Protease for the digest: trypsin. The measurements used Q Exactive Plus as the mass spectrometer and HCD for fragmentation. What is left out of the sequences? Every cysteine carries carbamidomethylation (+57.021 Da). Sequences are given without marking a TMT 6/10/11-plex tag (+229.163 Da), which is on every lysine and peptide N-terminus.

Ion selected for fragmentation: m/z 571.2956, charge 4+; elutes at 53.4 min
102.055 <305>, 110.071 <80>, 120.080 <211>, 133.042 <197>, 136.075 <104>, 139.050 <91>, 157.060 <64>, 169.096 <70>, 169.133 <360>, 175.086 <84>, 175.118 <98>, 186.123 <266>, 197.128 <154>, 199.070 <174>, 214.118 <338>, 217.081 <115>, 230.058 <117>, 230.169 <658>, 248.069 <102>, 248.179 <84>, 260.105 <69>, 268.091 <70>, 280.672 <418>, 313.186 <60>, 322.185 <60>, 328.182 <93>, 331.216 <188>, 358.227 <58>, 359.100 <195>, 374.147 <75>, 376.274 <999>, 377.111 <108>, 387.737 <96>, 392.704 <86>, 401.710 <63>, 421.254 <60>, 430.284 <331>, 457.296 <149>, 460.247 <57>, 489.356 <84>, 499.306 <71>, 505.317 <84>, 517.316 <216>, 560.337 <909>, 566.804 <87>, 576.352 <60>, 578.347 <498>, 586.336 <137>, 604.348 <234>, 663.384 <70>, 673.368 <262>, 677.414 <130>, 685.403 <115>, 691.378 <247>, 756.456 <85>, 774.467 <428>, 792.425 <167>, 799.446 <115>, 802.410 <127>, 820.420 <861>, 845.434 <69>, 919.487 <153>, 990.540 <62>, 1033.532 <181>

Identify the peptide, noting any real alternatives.
TVSSSEVNVCSEPVW[+15.9949]K (90%)

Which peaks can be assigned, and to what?
102.055: imm(E); 133.042: imm(C(cam)); 169.133: internal PV-CO; 186.123: internal VN-CO; 197.128: internal PV; 199.070: internal SE-H2O; 214.118: internal VN; 217.081: internal SE; 230.058: internal CS-H2O; 230.169: whole tag; 248.069: internal CS; 260.105: internal VC; 313.186: internal VNV; 331.216: b1; 359.100: internal CSE-H2O; 374.147: internal NVC; 376.274: y1; 377.111: internal CSE; 387.737: y4²⁺; 430.284: b2; 499.306: b3-H2O; 517.316: b3; 560.337: y2-H2O; 576.352: a4; 578.347: y2; 586.336: b4-H2O; 604.348: b4; 663.384: a5; 673.368: b5-H2O; 677.414: y3; 691.378: b5; 756.456: y4-H2O; 774.467: y4; 792.425: a6; 802.410: b6-H2O; 820.420: b6; 919.487: b7; 990.540: y6; 1033.532: b8